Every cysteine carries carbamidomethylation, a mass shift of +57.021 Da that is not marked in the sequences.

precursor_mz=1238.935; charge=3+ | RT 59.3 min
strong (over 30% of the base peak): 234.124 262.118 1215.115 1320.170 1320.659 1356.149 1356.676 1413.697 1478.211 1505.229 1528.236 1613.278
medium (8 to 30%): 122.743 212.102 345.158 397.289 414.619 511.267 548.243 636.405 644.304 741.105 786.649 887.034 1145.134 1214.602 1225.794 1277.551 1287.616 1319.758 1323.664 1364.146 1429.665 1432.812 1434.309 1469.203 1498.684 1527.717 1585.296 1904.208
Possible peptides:
1) NFTQGLVEDAPDGSDASQLLHQ[Deamidated]AEVAQQEFLEVK - very weak
2) NFTQGLVEDAPDGSDASQ[Deamidated]LLHQAEVAQQEFLEVK - very weak
3) NFTQGLVEDAPDGSDASQLLHQAEVAQQ[Deamidated]EFLEVK - very weak
4) NFTQGLVEDAPDGSDASQLLHQAEVAQ[Deamidated]QEFLEVK - very weak
Neutral mass: 3713.783 Da
Ions assigned, taking the likeliest candidate: y22^2+ = 1214.602 | y24^2+ = 1320.659 | y25^2+ = 1356.149 | y26^2+ = 1413.697 | y27^2+ = 1478.211 | y28^2+ = 1527.717 | b2 = 262.118 | b5 = 548.243 | y27-18^2+ = 1469.203 | b3-18 = 345.158 | b6-17 = 644.304 | a2 = 234.124 | y22^2+ isotope = 1215.115

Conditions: Sampled organism(s): Homo sapiens. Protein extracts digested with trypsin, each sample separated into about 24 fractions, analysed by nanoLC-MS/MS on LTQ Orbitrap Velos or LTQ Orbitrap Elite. enzyme=trypsin. Fragment ions were generated by HCD.